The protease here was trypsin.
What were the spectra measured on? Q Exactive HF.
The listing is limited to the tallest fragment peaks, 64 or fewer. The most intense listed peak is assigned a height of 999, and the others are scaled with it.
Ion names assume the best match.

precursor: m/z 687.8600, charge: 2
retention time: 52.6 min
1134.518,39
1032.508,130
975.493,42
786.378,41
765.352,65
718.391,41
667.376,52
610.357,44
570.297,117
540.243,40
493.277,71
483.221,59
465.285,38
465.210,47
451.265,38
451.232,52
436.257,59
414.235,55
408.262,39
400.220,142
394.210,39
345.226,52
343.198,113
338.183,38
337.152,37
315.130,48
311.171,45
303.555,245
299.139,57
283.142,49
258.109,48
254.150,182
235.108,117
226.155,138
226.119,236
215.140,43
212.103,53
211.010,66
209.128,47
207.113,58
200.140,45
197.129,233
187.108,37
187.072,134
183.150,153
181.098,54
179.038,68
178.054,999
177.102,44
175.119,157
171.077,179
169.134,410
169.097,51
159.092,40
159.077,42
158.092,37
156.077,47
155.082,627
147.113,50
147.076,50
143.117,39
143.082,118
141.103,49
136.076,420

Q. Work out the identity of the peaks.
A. 147.076 [y2 +GA], 343.198 [y4 +PV], 400.220 [y5 +G], 610.357 [y7 +PI], 667.376 [y8 +G], 187.072 [b2 +GE], 258.109 [b3 +A], 315.130 [b4 +G], 483.221 [b6 +PA], 540.243 [b7 +G], 765.352 [b10 +PAG], 975.493 [b12 +PI], 1032.508 [b13 +G], 465.210 [b6-18], 159.077 [a2]

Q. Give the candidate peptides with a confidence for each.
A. GEAGPAGPAGPIGPVGA
Assignment confidence: 0.90

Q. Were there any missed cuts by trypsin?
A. No missed sites.